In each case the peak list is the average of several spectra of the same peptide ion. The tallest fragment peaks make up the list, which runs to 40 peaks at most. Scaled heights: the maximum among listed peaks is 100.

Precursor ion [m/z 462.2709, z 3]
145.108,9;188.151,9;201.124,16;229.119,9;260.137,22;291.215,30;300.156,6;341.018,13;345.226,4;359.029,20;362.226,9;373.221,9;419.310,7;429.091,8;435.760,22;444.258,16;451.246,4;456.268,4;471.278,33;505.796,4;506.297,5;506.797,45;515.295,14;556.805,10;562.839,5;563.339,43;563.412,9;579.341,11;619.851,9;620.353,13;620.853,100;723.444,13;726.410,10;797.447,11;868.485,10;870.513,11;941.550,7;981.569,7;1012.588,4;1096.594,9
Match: [+144.1021]-DLAAFC[+57.0215]K[+144.1021]K[+144.1021] - 0.99
Modifications: an iTRAQ 4-plex tag on the N-terminus, carbamidomethylation on C6, an iTRAQ 4-plex tag on K7 and an iTRAQ 4-plex tag on K8; Chemical formula: C54[13C]9H105N14[15N]3O15S; Matched intensity: 51%; Residues the ladder does not order: none
Fragment assignments: y_6^2 at 506.797, y_7^2 at 563.339, y_5^2 at 471.278, y_1 at 291.215, y_4^2 at 435.760, b_1 at 260.137, b_3 at 444.258, b_4 at 515.295, y_3 at 723.444, y_4 at 870.513, y_2 at 563.412, y_3^2 at 362.226, whole tag at 145.108, b_2 at 373.221, y_5 at 941.550, p-H2O^3 at 456.268, a_2 at 345.226, y_6 at 1012.588

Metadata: The sample was sourced from Plasmodium falciparum. Fragmented using HCD.